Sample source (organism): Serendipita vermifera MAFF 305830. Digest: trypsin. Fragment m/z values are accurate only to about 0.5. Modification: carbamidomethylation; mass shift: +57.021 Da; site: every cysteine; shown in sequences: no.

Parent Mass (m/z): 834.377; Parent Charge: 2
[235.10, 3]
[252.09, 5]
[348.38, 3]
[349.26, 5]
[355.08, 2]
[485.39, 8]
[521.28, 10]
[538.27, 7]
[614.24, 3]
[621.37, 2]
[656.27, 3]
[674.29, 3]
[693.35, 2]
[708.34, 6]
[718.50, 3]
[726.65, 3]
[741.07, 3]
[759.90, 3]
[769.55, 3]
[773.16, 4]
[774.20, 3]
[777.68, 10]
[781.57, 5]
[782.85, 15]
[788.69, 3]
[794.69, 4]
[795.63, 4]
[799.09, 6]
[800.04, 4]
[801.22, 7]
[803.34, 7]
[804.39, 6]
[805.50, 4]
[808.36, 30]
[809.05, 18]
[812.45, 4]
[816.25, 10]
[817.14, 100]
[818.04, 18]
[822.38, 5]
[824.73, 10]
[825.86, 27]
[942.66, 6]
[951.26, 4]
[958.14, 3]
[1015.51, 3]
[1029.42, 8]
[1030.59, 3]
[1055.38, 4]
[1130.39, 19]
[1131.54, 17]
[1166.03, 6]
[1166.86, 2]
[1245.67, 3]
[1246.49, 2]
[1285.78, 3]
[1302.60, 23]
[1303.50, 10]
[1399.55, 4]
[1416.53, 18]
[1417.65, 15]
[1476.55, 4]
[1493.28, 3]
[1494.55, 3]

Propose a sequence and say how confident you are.
NHNGDTSISQEFYR
Assignment confidence: 0.99

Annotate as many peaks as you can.
235.10: b2-NH3
252.09: b2
349.26: b3-NH3
485.39: y3
521.28: b5-NH3
538.27: b5
614.24: y4
621.37: b6-H2O
708.34: b7-H2O
777.68: y13^2
812.45: y6-NH3
822.38: b8-NH3
942.66: y7
1029.42: y8
1030.59: y8 13C
1130.39: y9
1131.54: y9 13C
1245.67: y10
1246.49: y10 13C
1302.60: y11
1303.50: y11 13C
1399.55: y12-NH3
1416.53: y12
1417.65: y12 13C
1476.55: b13-NH3

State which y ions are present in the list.
y3, y4, y7, y8, y9, y10, y11, y12 and y13.

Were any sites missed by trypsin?
None.

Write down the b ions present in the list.
b2 and b5.

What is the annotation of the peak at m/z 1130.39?
What appears at m/z 1130.39 is y9, namely the last 9 residues (TSISQEFYR), charge 1+.